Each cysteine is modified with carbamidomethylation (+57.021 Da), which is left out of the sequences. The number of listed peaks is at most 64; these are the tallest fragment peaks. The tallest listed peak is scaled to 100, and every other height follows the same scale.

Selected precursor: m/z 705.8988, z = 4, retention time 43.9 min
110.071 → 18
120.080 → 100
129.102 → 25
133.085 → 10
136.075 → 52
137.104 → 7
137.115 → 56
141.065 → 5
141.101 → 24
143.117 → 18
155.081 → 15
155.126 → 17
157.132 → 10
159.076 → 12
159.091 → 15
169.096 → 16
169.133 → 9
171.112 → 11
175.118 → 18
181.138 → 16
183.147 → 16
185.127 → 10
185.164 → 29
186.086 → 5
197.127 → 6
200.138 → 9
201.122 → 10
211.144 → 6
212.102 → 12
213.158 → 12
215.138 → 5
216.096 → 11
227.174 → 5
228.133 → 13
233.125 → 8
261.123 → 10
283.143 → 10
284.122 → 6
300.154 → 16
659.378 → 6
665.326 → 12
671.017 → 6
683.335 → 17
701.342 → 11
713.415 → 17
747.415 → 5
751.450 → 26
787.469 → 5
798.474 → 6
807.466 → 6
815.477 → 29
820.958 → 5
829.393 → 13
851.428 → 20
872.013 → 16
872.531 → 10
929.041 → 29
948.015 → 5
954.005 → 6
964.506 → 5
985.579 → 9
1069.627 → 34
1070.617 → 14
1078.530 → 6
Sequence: APGEQTVPALNLQNAFRIIKEVQKR (0.90)
Molecular formula: C125H210N38O36
Theoretical neutral mass: 2819.5770 Da
Error: -3.9 ppm
Bond coverage: 10 of 24
Source protein: FACT complex subunit SPT16 (SUPT16H, Q9Y5B9)
Species: Homo sapiens
Order not shown by the fragments: A1-P2, G3-V7, P8-A9, N14-I19, E21-K24
Fragment annotation: imm(F) = 120.080, a2 = 141.101, b2 = 169.096, y1 = 175.118, internal PGE = 284.122, y5 = 659.378, b7-H2O = 665.326, b7 = 683.335, y18³⁺ = 713.415, y12²⁺ = 751.450, y6 = 787.469, y13²⁺ = 815.477, b9 = 851.428, y14²⁺ = 872.013, y15²⁺ = 929.041, b10 = 964.506, y16²⁺ = 985.579, y18²⁺ = 1069.627

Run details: This one is from Homo sapiens. The study asks whether the androgen dihydrotestosterone changes the proteome of primary human proximal tubular epithelial cells, compared with estradiol and control treatment. Proteomes were quantified with a spike-in SILAC standard in 4 independent experiments, and each sample was fractionated before LC-MS. Recorded for this sample: material: primary proximal tubular epithelial cells; method: SILAC spike-in (heavy reference), Q Exactive. MS/MS fragmentation: HCD.